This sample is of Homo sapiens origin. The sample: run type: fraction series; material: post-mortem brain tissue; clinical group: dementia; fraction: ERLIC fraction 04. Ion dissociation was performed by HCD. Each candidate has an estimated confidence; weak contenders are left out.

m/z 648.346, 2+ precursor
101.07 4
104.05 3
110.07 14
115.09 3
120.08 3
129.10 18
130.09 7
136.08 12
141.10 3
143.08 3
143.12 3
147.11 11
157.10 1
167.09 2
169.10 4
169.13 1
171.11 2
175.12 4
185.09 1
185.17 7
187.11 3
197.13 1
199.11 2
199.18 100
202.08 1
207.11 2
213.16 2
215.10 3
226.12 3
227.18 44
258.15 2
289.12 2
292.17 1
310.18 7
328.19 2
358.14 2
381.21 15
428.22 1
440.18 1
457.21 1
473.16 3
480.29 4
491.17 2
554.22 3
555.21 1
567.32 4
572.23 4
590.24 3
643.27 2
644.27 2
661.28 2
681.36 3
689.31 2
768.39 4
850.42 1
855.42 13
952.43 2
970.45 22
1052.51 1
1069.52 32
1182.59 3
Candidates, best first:
1) IIVDSSNSVAYK (prob. 0.99)
PTMs: none
Theoretical neutral mass: 1294.6769 Da
Cleavages seen: 11 of 11
Protein: Protein SCAI (SCAI, Q8N9R8)
Residues: 431-442
Organism: Homo sapiens
Measured neutral mass: 1294.677 Da
Peak annotations:
a2 199.18
b2 227.18
y10 1069.52
y9 970.45
y1-H2O 129.10
y3 381.21
y8 855.42
imm Y 136.08
y1 147.11
internal-IV-CO 185.17
y1-NH3 130.09
y2 310.18
y7 768.39
y4 480.29
internal-SV-H2O 169.10
y5 567.32
internal-SV 187.11
internal-VD 215.10
y11 1182.59
internal-VA-CO 143.12
y6 681.36
y9-H2O 952.43
internal-IV 213.16
internal-SVA 258.15
internal-VA 171.11
internal-IVD 328.19
internal-SSN 289.12
y8^2 428.22
y2-H2O 292.17
internal-SN 202.08